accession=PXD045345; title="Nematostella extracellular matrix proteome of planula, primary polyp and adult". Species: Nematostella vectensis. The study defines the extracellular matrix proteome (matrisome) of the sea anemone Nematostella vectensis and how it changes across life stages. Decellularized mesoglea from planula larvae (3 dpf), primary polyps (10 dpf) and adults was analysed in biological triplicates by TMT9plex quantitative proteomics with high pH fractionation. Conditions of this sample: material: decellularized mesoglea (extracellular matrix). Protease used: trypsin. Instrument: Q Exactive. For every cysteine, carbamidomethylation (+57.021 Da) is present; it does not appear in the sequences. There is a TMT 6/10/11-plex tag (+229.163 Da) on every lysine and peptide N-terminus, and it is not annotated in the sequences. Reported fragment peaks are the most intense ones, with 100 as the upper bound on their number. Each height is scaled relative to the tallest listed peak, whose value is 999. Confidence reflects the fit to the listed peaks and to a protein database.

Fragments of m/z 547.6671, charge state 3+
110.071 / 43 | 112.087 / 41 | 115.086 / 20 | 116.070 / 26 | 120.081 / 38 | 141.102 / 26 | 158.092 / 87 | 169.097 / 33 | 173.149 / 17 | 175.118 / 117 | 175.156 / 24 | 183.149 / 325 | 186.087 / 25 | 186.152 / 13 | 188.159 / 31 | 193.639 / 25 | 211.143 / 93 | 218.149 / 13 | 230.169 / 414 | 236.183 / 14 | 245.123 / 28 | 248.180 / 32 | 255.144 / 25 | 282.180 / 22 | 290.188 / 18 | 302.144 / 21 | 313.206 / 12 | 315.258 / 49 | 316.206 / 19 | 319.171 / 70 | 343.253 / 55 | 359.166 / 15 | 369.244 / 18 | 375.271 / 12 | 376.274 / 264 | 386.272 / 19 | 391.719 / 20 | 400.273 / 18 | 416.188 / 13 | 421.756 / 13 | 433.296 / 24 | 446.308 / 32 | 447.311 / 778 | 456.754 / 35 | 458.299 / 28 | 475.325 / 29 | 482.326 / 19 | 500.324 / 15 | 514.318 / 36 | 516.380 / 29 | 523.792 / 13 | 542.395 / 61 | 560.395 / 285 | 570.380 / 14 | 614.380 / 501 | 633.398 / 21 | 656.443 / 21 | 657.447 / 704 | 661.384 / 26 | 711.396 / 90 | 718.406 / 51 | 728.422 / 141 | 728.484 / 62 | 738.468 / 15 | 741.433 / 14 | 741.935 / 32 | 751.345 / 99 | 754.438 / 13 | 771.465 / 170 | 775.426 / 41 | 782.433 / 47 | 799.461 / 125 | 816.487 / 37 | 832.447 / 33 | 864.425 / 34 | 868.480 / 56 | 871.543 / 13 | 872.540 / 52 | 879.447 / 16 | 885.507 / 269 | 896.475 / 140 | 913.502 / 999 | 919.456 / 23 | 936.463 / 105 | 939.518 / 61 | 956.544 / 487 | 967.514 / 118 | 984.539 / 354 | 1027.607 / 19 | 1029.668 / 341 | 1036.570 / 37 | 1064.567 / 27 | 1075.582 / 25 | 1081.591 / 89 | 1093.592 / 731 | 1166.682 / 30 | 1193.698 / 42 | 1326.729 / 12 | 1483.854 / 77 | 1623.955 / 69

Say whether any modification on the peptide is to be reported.
No, none.

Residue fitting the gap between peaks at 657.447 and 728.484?
The two peaks differ by 71.037; this matches alanine (A), residue mass 71.037.

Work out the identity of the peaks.
913.502 is b(6); 447.311 is y(2); 657.447 is y(4); 614.380 is b(3); 956.544 is a(7); 230.169 is cleaved tag; 984.539 is b(7); 183.149 is internal-PI-CO; 560.395 is y(3); 885.507 is a(6); 376.274 is y(1); 771.465 is a(5); 728.422 is b(4); 896.475 is b(6)-NH3; 799.461 is b(5); 967.514 is b(7)-NH3; 211.143 is internal-PI; 711.396 is b(4)-NH3; 1081.591 is b(8); 158.092 is internal-NA-CO; 728.484 is y(5); 782.433 is b(5)-NH3; 112.087 is imm(R-NH3); 169.097 is internal-AP; 1064.567 is b(8)-NH3; 141.102 is internal-AP-CO; 186.087 is internal-NA; 193.639 is b(1)++; 282.180 is internal-API; 391.719 is b(5)-NH3++; 1027.607 is y(8); 386.272 is b(1); 482.326 is b(2)-NH3

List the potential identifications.
RLDNANAPIAK
Est. probability: 99%